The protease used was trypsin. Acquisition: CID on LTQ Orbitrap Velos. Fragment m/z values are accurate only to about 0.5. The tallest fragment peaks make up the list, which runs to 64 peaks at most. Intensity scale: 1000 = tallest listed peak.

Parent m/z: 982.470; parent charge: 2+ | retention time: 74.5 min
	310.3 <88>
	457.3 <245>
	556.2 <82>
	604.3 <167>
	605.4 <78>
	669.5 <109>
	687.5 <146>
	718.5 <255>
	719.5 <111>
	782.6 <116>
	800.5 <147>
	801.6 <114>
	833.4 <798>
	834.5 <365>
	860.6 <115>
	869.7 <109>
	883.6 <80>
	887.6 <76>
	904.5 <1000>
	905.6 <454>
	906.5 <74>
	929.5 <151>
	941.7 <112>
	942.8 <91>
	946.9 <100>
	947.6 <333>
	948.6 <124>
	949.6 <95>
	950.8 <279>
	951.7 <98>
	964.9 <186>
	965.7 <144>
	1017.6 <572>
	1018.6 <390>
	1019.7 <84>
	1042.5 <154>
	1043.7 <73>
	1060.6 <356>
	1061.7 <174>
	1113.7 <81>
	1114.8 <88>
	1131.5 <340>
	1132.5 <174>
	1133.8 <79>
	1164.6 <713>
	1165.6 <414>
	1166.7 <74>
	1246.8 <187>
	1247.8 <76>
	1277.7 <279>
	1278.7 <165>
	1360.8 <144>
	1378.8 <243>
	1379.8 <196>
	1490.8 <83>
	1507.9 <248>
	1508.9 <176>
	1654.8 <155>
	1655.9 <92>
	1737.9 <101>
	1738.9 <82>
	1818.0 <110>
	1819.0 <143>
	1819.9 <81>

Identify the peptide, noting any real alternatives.
* IIDDETLM[Oxidation]IADNFFYK (high)

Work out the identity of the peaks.
mz,ion
310.3,y2
457.3,b4 or y3
604.3,y4
605.4,y4 M+1
669.5,b6-18
687.5,b6
718.5,y5
719.5,y5 M+1
782.6,b7-18
800.5,b7
833.4,y6
834.5,y6 M+1
860.6,y14-18^2
869.7,y14^2
887.6,y7-17
904.5,y7
905.6,y7 M+1
929.5,b8-18
947.6,b8
948.6,b8 M+1
1017.6,y8
1018.6,y8 M+1
1042.5,b9-18
1043.7,b9-18 M+1
1060.6,b9
1061.7,b9 M+1
1113.7,b10-18
1131.5,b10
1132.5,b10 M+1
1164.6,y9
1165.6,y9 M+1
1246.8,b11
1247.8,b11 M+1
1277.7,y10
1278.7,y10 M+1
1360.8,b12
1378.8,y11
1379.8,y11 M+1
1490.8,b13-17 or y12-17
1507.9,y12 or b13
1654.8,b14
1655.9,b14 M+1
1737.9,y14
1738.9,y14 M+1
1818.0,b15
1819.0,b15 M+1